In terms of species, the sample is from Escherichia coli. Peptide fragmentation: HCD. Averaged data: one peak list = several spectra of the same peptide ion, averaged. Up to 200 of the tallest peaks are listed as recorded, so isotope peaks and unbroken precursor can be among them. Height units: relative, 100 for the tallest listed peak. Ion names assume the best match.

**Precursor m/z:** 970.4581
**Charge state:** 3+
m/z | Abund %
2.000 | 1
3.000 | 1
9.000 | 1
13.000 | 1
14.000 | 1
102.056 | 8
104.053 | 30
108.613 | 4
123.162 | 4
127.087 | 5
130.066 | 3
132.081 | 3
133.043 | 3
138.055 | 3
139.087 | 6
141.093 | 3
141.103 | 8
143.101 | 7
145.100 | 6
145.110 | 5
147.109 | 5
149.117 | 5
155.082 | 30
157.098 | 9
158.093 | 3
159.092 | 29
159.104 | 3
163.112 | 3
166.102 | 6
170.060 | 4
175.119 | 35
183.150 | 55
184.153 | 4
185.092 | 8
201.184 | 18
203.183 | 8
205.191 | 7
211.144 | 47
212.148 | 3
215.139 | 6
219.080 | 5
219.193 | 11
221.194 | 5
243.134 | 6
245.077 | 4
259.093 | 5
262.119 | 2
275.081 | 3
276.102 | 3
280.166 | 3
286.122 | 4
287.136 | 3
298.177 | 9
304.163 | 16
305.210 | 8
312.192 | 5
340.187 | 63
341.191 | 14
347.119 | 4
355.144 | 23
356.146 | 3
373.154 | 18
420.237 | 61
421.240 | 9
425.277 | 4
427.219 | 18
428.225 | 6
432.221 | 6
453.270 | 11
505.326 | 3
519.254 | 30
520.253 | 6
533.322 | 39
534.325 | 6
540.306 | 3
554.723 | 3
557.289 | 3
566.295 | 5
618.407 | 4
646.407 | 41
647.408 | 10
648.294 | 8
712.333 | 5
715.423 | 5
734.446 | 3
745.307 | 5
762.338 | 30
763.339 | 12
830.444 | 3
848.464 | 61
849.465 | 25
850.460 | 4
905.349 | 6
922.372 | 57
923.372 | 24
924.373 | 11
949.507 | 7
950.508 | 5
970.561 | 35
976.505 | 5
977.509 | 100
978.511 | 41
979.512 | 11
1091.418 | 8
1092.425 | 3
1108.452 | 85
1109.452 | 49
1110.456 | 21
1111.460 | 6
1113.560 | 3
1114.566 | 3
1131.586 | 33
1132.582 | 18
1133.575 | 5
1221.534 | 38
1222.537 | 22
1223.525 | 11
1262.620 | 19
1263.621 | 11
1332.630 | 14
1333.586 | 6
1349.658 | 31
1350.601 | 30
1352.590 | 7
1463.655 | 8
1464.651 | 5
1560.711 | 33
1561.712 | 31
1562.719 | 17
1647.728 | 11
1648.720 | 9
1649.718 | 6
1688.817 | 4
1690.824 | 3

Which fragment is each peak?
175.119 -> y1 | 304.163 -> y2 | 432.221 -> y3 | 519.254 -> y4 | 648.294 -> y5 | 762.338 -> y6 | 922.372 -> y7 | 1108.452 -> y8 | 554.723 -> y8^2 | 1221.534 -> y9 | 1463.655 -> y11 | 1560.711 -> y12 | 1647.728 -> y13 | 420.237 -> b1 | 533.322 -> b2 | 646.407 -> b3 | 848.464 -> b5 | 977.509 -> b6 | 1131.586 -> b8 | 1262.620 -> b9 | 1349.658 -> b10 | 1688.817 -> b13 | 158.093 -> y1-NH3 | 287.136 -> y2-NH3 | 745.307 -> y6-NH3 | 373.154 -> y6-NH3^2 | 905.349 -> y7-NH3 | 1091.418 -> y8-NH3 | 715.423 -> b4-H2O | 830.444 -> b5-H2O | 1113.560 -> b8-H2O | 505.326 -> a2 | 618.407 -> a3 | 949.507 -> a6 | 127.087 -> int(PG-CO) | 155.082 -> int(PG) | 157.098 -> int(SP-CO) | 183.150 -> int(PL-CO) | 185.092 -> int(SP) | 211.144 -> int(PL) | 215.139 -> int(LE-CO) | 219.080 -> int(MS) | 243.134 -> int(LE) | 245.077 -> int(DE) | 275.081 -> int(C[+57.0215]N) | 276.102 -> int(GMS) | 280.166 -> int(SPL-H2O) | 286.122 -> int(PGM) | 298.177 -> int(SPL) | 340.187 -> int(PLE) | 347.119 -> int(WC[+57.0215]) | 427.219 -> int(SPLE) | 453.270 -> int(PLEI) | 102.056 -> imm. E | 104.053 -> imm. M | 133.043 -> imm. C(cam) | 159.092 -> imm. W | 305.210 -> cleaved tag | 184.153 -> int(PL-CO) isotope | 212.148 -> int(PL) isotope | 341.191 -> int(PLE) isotope | 421.240 -> b1 isotope | 428.225 -> int(SPLE) isotope | 520.253 -> y4 isotope | 534.325 -> b2 isotope | 647.408 -> b3 isotope | 763.339 -> y6 isotope | 849.465 -> b5 isotope | 850.460 -> b5 2nd isotope | 923.372 -> y7 isotope | 924.373 -> y7 2nd isotope | 950.508 -> a6 isotope | 978.511 -> b6 isotope | 979.512 -> b6 2nd isotope | 1092.425 -> y8-NH3 isotope | 1109.452 -> y8 isotope | 1110.456 -> y8 2nd isotope | 1111.460 -> y8 3rd isotope | 1114.566 -> b8-H2O isotope | 1132.582 -> b8 isotope | 1133.575 -> b8 2nd isotope | 1222.537 -> y9 isotope | 1223.525 -> y9 2nd isotope | 1263.621 -> b9 isotope | 1464.651 -> y11 isotope | 1561.712 -> y12 isotope | 1562.719 -> y12 2nd isotope | 1648.720 -> y13 isotope | 1649.718 -> y13 2nd isotope

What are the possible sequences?
[+304.2054]-DILSDEPGMSPLEIWC[+57.0215]NESQER
Certainty: almost certain
Lower-ranked matches: nothing close

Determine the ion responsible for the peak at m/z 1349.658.
m/z 1349.658 is labelled b10, which refers to the first 10 residues (DILSDEPGMS), charge 1+.

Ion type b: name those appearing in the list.
b1, b2, b3, b5, b6, b8, b9, b10 and b13.

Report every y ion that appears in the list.
y1, y2, y3, y4, y5, y6, y7, y8, y9, y11, y12 and y13.